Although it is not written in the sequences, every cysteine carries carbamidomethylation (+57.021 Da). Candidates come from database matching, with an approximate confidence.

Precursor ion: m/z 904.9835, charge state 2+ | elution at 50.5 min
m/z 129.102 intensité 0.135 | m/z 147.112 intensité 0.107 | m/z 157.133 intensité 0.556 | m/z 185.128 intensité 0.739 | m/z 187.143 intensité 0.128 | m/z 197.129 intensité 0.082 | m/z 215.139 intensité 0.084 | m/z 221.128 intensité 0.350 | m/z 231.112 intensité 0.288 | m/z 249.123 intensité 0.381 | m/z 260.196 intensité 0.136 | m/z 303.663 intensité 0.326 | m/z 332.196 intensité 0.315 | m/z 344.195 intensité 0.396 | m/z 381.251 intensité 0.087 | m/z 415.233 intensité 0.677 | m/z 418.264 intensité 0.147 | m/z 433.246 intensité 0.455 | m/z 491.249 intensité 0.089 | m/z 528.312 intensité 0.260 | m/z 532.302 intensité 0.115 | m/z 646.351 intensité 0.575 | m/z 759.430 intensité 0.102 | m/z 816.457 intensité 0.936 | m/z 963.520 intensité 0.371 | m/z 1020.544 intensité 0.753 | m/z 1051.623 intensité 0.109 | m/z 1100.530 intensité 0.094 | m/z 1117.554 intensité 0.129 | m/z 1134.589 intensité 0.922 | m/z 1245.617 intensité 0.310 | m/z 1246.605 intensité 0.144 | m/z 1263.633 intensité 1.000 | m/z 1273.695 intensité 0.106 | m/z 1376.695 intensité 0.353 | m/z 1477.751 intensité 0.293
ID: AIFTLENGFGINNGTLK - 0.99
Chemical formula: C82H129N21O25 | Mass error: +3.1 ppm | Backbone bonds with an ion: 14 of 16 | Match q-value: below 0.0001 | Measured neutral mass: 1807.952 Da | Residues whose order the peaks leave open: A1-I2, G14-T15
Fragment matches:
m/z 129.102 intensité 0.135 [y1-H2O] | m/z 147.112 intensité 0.107 [y1] | m/z 157.133 intensité 0.556 [a2] | m/z 185.128 intensité 0.739 [b2] | m/z 187.143 intensité 0.128 [internal-TL-CO] | m/z 197.129 intensité 0.082 [internal-TL-H2O] | m/z 215.139 intensité 0.084 [internal-TL] | m/z 221.128 intensité 0.350 [internal-FT-CO] | m/z 231.112 intensité 0.288 [internal-FT-H2O] | m/z 249.123 intensité 0.381 [internal-FT] | m/z 260.196 intensité 0.136 [y2] | m/z 303.663 intensité 0.326 [unassigned] | m/z 332.196 intensité 0.315 [b3] | m/z 344.195 intensité 0.396 [unassigned] | m/z 381.251 intensité 0.087 [unassigned] | m/z 415.233 intensité 0.677 [b4-H2O] | m/z 418.264 intensité 0.147 [y4] | m/z 433.246 intensité 0.455 [b4] | m/z 491.249 intensité 0.089 [internal-FTLE] | m/z 528.312 intensité 0.260 [b5-H2O] | m/z 532.302 intensité 0.115 [y5] | m/z 646.351 intensité 0.575 [y6] | m/z 759.430 intensité 0.102 [y7] | m/z 816.457 intensité 0.936 [y8] | m/z 963.520 intensité 0.371 [y9] | m/z 1020.544 intensité 0.753 [y10] | m/z 1051.623 intensité 0.109 [unassigned] | m/z 1100.530 intensité 0.094 [unassigned] | m/z 1117.554 intensité 0.129 [y11-NH3] | m/z 1134.589 intensité 0.922 [y11] | m/z 1245.617 intensité 0.310 [y12-H2O] | m/z 1246.605 intensité 0.144 [y12-NH3] | m/z 1263.633 intensité 1.000 [y12] | m/z 1273.695 intensité 0.106 [unassigned] | m/z 1376.695 intensité 0.353 [y13] | m/z 1477.751 intensité 0.293 [y14]

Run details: Sample origin: Burkholderia sp. H5.7(2011). Proteolysis was carried out with trypsin. The measurements were made on Q Exactive.